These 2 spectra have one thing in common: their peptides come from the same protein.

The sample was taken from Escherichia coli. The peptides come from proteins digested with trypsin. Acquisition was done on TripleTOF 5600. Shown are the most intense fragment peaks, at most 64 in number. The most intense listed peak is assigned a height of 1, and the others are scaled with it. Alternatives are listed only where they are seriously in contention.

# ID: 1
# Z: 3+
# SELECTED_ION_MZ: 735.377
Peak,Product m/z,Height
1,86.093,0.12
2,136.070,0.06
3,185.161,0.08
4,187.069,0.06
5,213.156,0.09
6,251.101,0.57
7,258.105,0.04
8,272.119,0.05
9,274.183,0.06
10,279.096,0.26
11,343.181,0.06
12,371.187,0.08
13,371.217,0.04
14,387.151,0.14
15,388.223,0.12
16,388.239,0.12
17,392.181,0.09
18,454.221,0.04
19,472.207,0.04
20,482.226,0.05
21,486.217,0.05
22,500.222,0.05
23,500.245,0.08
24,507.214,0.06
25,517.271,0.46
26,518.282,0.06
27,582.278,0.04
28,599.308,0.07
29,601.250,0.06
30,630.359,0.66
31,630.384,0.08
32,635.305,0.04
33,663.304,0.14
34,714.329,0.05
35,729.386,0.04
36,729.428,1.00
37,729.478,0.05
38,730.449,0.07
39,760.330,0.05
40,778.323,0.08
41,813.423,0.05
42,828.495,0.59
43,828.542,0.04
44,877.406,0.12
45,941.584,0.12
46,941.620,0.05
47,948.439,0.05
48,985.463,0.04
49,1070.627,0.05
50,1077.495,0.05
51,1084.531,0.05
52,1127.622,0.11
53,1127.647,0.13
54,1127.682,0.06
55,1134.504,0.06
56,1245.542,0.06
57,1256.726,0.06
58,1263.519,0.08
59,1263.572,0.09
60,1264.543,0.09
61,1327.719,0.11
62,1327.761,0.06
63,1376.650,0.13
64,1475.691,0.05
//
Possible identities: {"DYLDGVDVAEGELVVLENVR": 0.99}
Peak assignments:
251.101	a2
274.183	y2
279.096	b2
387.151	internal DGVD
388.223	y3
392.181	b3
500.245	y4-NH3
507.214	b4
517.271	y4
630.359	y5
635.305	a6
663.304	b6
729.428	y6
760.330	b7-H2O
778.323	b7
828.495	y7
877.406	b8
941.584	y8
948.439	b9
1070.627	y9
1077.495	b10
1127.647	y10
1134.504	b11
1245.542	b12-H2O
1263.519	b12
1327.719	y12
1475.691	b14

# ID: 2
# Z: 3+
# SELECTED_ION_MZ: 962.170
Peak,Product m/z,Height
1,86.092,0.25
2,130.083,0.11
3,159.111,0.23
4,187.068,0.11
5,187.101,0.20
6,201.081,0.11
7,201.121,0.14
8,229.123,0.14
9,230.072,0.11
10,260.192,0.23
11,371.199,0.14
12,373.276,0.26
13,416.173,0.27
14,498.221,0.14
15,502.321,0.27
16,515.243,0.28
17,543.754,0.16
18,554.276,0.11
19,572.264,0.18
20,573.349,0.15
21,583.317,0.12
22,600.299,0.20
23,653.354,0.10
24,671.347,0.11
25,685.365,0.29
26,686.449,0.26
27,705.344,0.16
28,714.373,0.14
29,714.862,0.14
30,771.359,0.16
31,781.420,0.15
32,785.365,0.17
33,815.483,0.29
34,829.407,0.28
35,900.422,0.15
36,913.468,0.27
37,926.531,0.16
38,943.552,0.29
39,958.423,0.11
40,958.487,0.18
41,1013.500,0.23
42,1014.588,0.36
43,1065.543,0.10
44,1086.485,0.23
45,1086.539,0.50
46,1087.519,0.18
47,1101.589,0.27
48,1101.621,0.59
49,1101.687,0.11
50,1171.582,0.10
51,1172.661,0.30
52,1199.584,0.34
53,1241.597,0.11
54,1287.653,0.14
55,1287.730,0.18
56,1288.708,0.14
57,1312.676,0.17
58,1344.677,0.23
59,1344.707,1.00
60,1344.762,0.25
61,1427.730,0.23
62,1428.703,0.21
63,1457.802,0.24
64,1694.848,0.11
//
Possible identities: {"SVNDVKADEQILDIGDASAQELAEILK": 0.99}
Peak assignments:
159.111	a2
260.192	y2
373.276	y3
416.173	b4
498.221	b5-NH3
502.321	y4
515.243	b5
543.754	b10++
600.299	b11++
686.449	y6
705.344	b13-H2O++
714.373	b7
815.483	y7
829.407	b8
926.531	y8-NH3
943.552	y8
1014.588	y9
1086.485	b10
1101.621	y10
1172.661	y11
1199.584	b11
1312.676	b12
1344.707	y13
1457.802	y14
1694.848	b16-H2O

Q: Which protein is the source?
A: Phosphoglycerate kinase (pgk, Q8XD03).

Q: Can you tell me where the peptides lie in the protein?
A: DYLDGVDVAEGELVVLENVR (94-113), SVNDVKADEQILDIGDASAQELAEILK (273-299).

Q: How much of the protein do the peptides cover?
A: 47 of 387 amino acid residues (12%).